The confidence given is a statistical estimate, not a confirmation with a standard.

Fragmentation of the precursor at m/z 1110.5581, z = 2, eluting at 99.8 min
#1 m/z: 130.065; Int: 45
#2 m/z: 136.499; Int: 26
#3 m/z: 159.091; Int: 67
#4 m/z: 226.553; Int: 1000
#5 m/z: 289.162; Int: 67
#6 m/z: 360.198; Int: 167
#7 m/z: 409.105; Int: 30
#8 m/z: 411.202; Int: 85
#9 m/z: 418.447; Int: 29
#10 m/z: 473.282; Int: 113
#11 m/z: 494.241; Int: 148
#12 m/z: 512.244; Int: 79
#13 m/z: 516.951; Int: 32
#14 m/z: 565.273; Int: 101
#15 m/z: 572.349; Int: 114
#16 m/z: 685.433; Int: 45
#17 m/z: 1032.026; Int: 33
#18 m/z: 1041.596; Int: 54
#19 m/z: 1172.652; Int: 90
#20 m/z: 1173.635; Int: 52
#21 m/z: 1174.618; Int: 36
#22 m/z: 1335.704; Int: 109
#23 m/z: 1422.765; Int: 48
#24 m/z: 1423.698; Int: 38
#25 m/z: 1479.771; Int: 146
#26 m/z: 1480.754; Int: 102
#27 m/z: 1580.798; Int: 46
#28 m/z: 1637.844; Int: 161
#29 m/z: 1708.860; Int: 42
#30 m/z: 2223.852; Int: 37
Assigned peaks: 159.091 Imm-W | 289.162 y3 | 360.198 y4 | 411.202 b3 | 473.282 y5 | 494.241 b4-H2O | 512.244 b4 | 565.273 b5-H2O | 572.349 y6 | 685.433 y7 | 1041.596 y10 | 1172.652 y11 | 1335.704 y12 | 1422.765 y13 | 1479.771 y14 | 1580.798 y15 | 1637.844 y16 | 1708.860 y17
Best hit: (pyro)-QLWTAGTGSYMNELIVIAGGR
Probability correct: 99%
Modified residues: cyclisation to pyroglutamate on the N-terminus
Molecular formula: C99H154N26O30S
Calculated mass: 2219.1045 Da
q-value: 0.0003
Observed mass: 2219.102 Da
Residues whose order the peaks leave open: Q1-W3, N12-L14, G19-R21

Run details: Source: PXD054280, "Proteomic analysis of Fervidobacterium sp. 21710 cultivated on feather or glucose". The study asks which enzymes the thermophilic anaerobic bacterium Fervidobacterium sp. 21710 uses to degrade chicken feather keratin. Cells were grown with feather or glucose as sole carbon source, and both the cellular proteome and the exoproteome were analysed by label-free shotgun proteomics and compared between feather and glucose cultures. Sample details: organism: Fervidobacterium sp; strain: DSM 21710; genome: CP126500. Enzyme: trypsin. Acquisition was done on Orbitrap Exploris 480.